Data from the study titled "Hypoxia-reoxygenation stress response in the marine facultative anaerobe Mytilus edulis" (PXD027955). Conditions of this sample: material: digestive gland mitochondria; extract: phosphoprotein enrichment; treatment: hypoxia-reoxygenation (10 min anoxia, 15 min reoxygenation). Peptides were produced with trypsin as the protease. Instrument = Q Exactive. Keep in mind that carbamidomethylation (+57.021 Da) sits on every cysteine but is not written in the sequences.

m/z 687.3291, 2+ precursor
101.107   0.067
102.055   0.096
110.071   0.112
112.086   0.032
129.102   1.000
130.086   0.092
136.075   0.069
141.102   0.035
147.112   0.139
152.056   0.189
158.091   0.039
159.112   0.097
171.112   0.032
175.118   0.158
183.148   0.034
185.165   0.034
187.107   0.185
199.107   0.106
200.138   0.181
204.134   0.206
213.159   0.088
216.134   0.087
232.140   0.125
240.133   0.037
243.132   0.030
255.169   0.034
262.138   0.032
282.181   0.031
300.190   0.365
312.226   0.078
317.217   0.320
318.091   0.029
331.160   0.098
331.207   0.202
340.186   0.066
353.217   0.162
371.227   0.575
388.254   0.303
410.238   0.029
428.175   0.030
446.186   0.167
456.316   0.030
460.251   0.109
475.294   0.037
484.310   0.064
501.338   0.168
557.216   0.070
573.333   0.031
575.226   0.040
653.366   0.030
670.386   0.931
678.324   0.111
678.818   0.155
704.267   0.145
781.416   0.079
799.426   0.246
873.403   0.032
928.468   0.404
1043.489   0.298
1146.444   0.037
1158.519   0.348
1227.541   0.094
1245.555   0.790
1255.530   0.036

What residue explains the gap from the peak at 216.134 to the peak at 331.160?
Observed 115.026, residue mass 115.027, matched to aspartate (D).

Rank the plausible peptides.
KSDDEEPIEVGR [0.99]

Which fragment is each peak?
670.386 -> y6, 1245.555 -> y11, 928.468 -> y8, 1158.519 -> y10, 1043.489 -> y9, 799.426 -> y7, 331.207 -> y3, 446.186 -> b4, 175.118 -> y1, 678.818 -> precursor-NH3++, 704.267 -> b6, 232.140 -> y2, 678.324 -> precursor-H2O++, 460.251 -> y4, 199.107 -> b2-NH3, 331.160 -> b3, 102.055 -> imm. E, 1227.541 -> y11-H2O, 216.134 -> b2, 781.416 -> y7-H2O, 557.216 -> b5-H2O, 101.107 -> a1, 340.186 -> int. EPI, 575.226 -> b5, 158.091 -> y1-NH3, 112.086 -> imm. R-NH3, 573.333 -> y5, 428.175 -> b4-H2O, 243.132 -> int. IE, 653.366 -> y6-NH3, 318.091 -> int. SDD

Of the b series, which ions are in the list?
b2, b3, b4, b5 and b6.